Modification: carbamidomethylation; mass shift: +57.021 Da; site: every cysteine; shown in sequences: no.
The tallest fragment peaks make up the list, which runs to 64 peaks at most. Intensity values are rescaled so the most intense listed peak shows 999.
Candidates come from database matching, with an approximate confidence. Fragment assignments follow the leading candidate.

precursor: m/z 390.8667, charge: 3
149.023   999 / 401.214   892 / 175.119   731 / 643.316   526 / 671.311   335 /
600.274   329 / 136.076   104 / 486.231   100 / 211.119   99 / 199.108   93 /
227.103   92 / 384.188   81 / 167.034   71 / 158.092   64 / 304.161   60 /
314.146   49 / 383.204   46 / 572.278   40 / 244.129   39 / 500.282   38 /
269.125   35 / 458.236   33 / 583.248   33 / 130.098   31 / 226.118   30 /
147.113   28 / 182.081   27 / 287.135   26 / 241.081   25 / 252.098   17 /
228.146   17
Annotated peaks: y(1)-NH3 = 158.092, y(1) = 175.119, PE-CO internal = 199.108, b(2)-NH3 = 211.119, PE internal = 227.103, b(2) = 228.146, y(2)-NH3 = 287.135, y(2) = 304.161, y(3)-H2O = 383.204, y(3)-NH3 = 384.188, y(3) = 401.214, a(4) = 458.236, b(4) = 486.231, y(4) = 500.282, a(5) = 572.278, b(5)-NH3 = 583.248, b(5) = 600.274, a(6) = 643.316, b(6) = 671.311
Peptide call: AREENAVPER - very high, 99%
Modified residues: none
Chemical formula: C47H79N17O18
Theoretical neutral mass: 1169.5789 Da
Explained intensity: 71%
Protein match: Inter-alpha-trypsin inhibitor heavy chain H3 (ITIH3, F7AE68)
Residues: 369-378
Taxon: Equus caballus
Observed mass: 1169.578 Da

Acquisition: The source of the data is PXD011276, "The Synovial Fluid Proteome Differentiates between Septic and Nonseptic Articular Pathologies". This sample is of Equus caballus origin. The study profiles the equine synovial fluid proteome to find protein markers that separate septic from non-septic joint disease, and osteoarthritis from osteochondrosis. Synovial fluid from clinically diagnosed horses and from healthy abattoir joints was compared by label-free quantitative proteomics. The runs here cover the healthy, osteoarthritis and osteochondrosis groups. Conditions of this sample: material: synovial fluid; health: osteochondrosis; extract: ProteoMiner low-abundance protein enrichment, on-bead tryptic digest. For digestion, trypsin was used. Instrument used: Q Exactive.